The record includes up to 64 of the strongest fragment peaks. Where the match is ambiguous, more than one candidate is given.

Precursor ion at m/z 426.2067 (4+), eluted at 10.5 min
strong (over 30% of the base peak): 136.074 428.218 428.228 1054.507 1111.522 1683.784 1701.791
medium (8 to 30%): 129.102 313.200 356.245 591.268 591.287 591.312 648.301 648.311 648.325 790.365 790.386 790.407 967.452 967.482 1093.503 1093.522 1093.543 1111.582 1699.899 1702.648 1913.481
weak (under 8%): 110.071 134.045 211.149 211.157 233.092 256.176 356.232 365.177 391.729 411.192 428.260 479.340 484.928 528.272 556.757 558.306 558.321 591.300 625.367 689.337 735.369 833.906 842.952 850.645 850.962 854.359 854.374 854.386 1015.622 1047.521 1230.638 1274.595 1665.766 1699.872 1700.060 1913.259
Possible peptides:
#1 RVGDYGSLSGREKM[+15.9949]M: 85%
#2 RVGDYGSLSGREKMM[+15.9949]: 15%
The fragments leave the site open.
Molecular formula: C69H116N22O24S2; Calculated monoisotopic mass: 1700.7974 Da; Share of listed intensity explained: 43%; Cleavages seen: 7 of 14; From protein: Cathepsin Z (CTSZ, Q9UBR2); Position in protein: 189-203; Protein's organism: Homo sapiens
Matched peaks under the best match:
y7+: 854.386
y8+: 967.482
y9+: 1054.507
y10+: 1111.522
y11+: 1274.595
b2+: 256.176
b3+: 313.200
b4+: 428.228
b5+: 591.287
b6+: 648.311
y2-CH4SO+: 233.092
y7-CH4SO+: 790.386
y10-CH4SO+: 1047.521
y10-H2O+: 1093.522
b4-NH3+: 411.192
parent+: 1701.791
Y immonium: 136.074

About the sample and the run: Sample source (organism): Homo sapiens. The sample: run type: fraction series; strain: IHW09031; material: HLA-homozygous B lymphoblastoid cells; medium: RPMI with 15% fetal bovine serum and sodium pyruvate; extract: HLA-DQ-bound peptides (SPVL3 antibody affinity eluate); fraction: RP-HPLC fraction 19. The workflow contained no protease digestion step. Instrument | TripleTOF 5600.